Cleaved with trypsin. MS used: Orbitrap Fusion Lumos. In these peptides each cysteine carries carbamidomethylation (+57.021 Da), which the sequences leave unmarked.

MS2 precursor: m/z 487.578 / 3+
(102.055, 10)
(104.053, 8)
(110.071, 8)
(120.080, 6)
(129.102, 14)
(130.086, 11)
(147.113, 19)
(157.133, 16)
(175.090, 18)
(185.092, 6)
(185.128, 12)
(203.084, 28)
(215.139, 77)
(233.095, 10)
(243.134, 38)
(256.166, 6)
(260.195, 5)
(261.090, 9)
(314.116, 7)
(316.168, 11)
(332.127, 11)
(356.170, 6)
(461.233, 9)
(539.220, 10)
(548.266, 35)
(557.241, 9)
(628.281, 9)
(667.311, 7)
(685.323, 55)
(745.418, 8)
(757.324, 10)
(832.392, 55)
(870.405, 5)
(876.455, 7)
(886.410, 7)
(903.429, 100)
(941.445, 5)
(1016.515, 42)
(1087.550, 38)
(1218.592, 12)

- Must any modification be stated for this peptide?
  None.

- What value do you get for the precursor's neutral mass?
  From (m/z − 1.00728) × 3 we get 1459.712 Da.

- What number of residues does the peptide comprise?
  Peptide length = 13 residues.

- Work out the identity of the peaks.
  102.055 = immonium E; 104.053 = immonium M; 110.071 = immonium H; 120.080 = immonium F; 129.102 = y1-18; 130.086 = y1-17; 147.113 = y1; 157.133 = int AI-28; 175.090 = int MA-28; 185.128 = int AI; 203.084 = int MA; 215.139 = a2; 233.095 = int EM-28; 243.134 = b2; 256.166 = int AIA; 261.090 = int EM; 314.116 = int EMA-18; 316.168 = int MAI; 332.127 = int EMA; 356.170 = int AFH; 461.233 = y4; 548.266 = y5; 667.311 = y6-18; 685.323 = y6; 832.392 = y7; 886.410 = y8-17; 903.429 = y8; 1016.515 = y9; 1087.550 = y10; 1218.592 = y11

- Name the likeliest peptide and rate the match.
  - LEMAIAFHSNAEK (almost certain)

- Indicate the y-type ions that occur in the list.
  y1, y4, y5, y6, y7, y8, y9, y10 and y11.

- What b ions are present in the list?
  b2.